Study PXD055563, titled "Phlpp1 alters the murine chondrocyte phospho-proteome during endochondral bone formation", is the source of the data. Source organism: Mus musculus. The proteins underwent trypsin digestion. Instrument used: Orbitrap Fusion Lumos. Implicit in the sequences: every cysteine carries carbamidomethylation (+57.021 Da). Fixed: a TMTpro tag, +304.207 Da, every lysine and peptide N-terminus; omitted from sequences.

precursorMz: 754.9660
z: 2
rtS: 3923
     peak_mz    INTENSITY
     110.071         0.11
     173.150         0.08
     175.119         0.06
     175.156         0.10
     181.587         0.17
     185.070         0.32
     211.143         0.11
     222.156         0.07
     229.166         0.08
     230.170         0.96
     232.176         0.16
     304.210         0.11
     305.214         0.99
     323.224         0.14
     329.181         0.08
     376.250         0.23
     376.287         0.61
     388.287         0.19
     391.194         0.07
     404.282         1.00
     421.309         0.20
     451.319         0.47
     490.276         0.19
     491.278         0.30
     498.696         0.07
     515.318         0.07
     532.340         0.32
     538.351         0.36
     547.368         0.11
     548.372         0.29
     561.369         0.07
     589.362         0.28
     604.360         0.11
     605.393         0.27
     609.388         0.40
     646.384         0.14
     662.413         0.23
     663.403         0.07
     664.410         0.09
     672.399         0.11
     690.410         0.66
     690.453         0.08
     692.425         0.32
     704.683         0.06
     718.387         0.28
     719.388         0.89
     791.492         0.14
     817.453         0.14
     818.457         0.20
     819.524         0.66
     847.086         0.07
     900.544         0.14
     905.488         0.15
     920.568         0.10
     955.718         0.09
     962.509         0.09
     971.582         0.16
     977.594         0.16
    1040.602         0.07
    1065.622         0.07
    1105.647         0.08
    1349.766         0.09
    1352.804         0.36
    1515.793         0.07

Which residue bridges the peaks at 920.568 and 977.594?
Gap 57.026: glycine (G), residue mass 57.021.

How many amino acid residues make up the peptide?
It contains 9 residues.

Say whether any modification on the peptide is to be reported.
The answer is no.

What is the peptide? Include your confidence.
VQGTPLASK
ID confidence: 99%

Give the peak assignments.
{"cleaved tag": 305.214, "a1": 376.287, "b1": 404.282, "y1": 451.319, "b2-NH3": 515.318, "b2": 532.340, "y2": 538.351, "a3": 561.369, "b3": 589.362, "y3": 609.388, "a4": 662.413, "b4-H2O": 672.399, "b4": 690.410, "y5": 819.524, "b6": 900.544, "y6": 920.568, "b7": 971.582, "y7": 977.594, "b8-H2O": 1040.602, "y8": 1105.647}

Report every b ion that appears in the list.
b1, b2, b3, b4, b6 and b7.

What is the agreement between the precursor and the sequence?
Calc. m/z 754.9682, error -3.0 ppm.

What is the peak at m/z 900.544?
That peak, m/z 900.544, is b6: the first 6 residues (VQGTPL), charge 1+.